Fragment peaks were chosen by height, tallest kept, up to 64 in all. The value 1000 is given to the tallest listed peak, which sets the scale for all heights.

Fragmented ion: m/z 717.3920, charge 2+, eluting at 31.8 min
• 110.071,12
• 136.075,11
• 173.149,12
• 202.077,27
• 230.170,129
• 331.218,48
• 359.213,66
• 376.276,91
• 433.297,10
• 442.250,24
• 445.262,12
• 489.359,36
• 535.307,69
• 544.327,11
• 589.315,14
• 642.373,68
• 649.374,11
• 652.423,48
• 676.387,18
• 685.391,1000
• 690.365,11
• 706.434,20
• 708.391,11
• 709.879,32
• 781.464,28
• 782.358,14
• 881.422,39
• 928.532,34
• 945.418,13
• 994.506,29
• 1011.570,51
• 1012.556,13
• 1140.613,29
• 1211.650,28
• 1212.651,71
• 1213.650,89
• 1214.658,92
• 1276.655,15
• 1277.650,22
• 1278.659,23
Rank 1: [TMT6plex]-EM[Oxidation]FEYLK[TMT6plex]
Confidence: secure, 99%
Mods: a TMT 6/10/11-plex tag on the N-terminus, oxidation on M2 and a TMT 6/10/11-plex tag on K7 | Molecular formula: C61[13C]8H106N10[15N]2O18S | Calculated mass: 1432.7678 Da | Intensity explained: 71% | Observed mass: 1432.769 Da | Order not shown by the fragments: none
Assignments:
- 136.075: immonium Y
- 230.170: whole tag
- 331.218: a1
- 359.213: b1
- 376.276: y1
- 442.250: b2-CH4SO
- 489.359: y2
- 589.315: b3-CH4SO
- 652.423: y3
- 685.391: p-CH4SO^2
- 708.391: p-H2O^2
- 781.464: y4
- 782.358: b4
- 881.422: b5-CH4SO
- 928.532: y5
- 945.418: b5
- 994.506: b6-CH4SO
- 1011.570: y6-CH4SO

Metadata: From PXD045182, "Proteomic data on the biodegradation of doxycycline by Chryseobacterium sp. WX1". Sample species: Chryseobacterium sp. P567. Conditions of this sample: strain: WX1; material: cells; time: 24 h; medium: doxycycline degradation medium. Protease: trypsin. Run on Orbitrap Exploris 480, fragmented with HCD.